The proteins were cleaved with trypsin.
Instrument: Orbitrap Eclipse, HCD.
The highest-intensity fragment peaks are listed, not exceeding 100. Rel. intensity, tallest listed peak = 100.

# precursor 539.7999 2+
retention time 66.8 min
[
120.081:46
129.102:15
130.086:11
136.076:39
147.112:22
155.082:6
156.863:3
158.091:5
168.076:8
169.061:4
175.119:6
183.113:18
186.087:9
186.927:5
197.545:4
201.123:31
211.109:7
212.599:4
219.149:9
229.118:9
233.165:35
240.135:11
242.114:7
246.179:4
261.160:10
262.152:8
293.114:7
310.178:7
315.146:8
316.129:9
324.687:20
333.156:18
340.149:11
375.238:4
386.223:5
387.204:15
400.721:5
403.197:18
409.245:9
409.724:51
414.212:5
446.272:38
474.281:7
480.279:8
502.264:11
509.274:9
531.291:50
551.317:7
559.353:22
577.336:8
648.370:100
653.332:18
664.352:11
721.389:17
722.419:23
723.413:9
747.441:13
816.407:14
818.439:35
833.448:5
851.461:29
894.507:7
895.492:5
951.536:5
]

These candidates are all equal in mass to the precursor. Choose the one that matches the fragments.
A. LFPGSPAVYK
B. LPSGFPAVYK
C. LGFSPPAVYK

Candidate A. Matching b and y ions: 10 for A, 6 for B and 6 for C.

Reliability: 0.99
Assignments:
y8 2+	409.724
prec-NH3 2+	531.291
Imm-F	120.081
Imm-Y	136.076
a2	233.165
y8	818.439
y1	147.112
y7	721.389
y1-H2O	129.102
b5	502.264
y1-NH3	130.086
b2	261.160
int(PGSPAV)	509.274
y3	409.245
y4	480.279
y5	577.336
y2	310.178
int(PGS)	242.114
y8-H2O 2+	400.721